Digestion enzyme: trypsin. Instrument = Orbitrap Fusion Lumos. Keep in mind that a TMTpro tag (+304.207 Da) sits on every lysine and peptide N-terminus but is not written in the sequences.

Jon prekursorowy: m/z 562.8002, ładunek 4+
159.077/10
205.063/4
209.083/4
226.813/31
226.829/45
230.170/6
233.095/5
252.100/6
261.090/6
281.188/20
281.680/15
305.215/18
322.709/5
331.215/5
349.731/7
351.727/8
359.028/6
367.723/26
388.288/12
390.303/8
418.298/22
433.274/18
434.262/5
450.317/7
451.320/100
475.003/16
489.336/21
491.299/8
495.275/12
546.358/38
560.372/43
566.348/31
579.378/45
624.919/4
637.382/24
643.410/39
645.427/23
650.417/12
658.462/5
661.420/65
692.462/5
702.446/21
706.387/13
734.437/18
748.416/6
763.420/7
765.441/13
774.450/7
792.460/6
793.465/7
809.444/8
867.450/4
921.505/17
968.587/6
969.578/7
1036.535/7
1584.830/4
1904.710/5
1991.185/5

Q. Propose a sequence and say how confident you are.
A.
1. GAIVGM[+15.9949]TGYGESAPADK [almost certain]

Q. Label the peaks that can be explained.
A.
whole tag: 305.215
y4^2+: 367.723
b2: 433.274
y1: 451.320
b3: 546.358
y2: 566.348
y3: 637.382
b4: 645.427
b5: 702.446
y4: 734.437